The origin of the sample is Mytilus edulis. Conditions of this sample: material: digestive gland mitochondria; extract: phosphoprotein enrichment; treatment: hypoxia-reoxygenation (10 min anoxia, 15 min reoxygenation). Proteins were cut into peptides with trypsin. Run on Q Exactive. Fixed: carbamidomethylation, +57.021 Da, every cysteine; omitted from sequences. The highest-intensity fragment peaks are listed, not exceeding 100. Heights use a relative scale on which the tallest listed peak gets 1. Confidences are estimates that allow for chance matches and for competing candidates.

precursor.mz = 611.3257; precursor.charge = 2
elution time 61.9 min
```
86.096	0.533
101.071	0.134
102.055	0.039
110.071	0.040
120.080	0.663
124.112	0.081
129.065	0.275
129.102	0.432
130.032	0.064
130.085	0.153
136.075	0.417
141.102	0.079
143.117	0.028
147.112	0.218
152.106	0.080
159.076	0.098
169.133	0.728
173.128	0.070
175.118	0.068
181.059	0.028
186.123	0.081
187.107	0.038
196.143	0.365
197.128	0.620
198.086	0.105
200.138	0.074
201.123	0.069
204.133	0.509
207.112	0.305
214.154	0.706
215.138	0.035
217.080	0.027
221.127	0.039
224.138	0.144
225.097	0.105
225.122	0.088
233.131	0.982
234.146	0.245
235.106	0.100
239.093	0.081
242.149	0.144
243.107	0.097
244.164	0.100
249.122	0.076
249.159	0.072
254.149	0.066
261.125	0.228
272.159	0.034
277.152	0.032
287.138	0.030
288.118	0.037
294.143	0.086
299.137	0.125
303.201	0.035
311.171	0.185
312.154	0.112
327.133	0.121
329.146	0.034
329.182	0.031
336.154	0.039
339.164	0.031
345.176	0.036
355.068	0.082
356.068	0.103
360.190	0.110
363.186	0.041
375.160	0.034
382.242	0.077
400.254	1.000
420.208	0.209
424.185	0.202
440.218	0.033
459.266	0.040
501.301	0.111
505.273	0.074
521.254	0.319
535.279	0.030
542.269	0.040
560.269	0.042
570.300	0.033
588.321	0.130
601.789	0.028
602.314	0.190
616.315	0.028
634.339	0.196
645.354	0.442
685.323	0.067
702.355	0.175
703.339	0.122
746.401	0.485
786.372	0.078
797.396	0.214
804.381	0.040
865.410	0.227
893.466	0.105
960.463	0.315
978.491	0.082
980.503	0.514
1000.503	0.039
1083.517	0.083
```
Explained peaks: 147.112 y1 | 204.133 y2 | 303.201 y3 | 400.254 y4 | 501.301 y5 | 645.354 y7 | 746.401 y8 | 893.466 y9 | 980.503 y10 | 242.149 b2 | 329.182 b3 | 129.102 y1-H2O | 130.085 y1-NH3 | 186.123 y2-H2O | 187.107 y2-NH3 | 382.242 y4-H2O | 224.138 b2-H2O | 225.122 b2-NH3 | 311.171 b3-H2O | 312.154 b3-NH3 | 560.269 b5-NH3 | 703.339 b7-H2O | 804.381 b8-H2O | 1000.503 b10-H2O | 101.071 a1 | 214.154 a2 | 602.314 precursor-H2O(2+) | 159.076 int. TG | 169.133 int. PV-CO | 173.128 int. IS-CO | 197.128 int. PV | 201.123 int. IS | 207.112 int. SF-CO | 221.127 int. FT-CO | 235.106 int. SF | 249.122 int. FT | 254.149 int. PVG | 336.154 int. SFT | 86.096 immonium L/I | 120.080 immonium F
Peptide call: QISFTGSTPVGK (very high, 99%)
Modifications: none
Elemental formula: C54H88N14O18
Matched intensity: 57%
Bonds covered: 9 of 11
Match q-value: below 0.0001
Protein's organism: Mytilus edulis
Further peaks fit a co-eluting peptide: M(+15.99)IYYITGESK [z=2] - 234.146 y2 | 261.125 b2 | 363.186 y3 | 420.208 y4 | 424.185 b3 | 521.254 y5 | 634.339 y6 | 797.396 y7 | 960.463 y8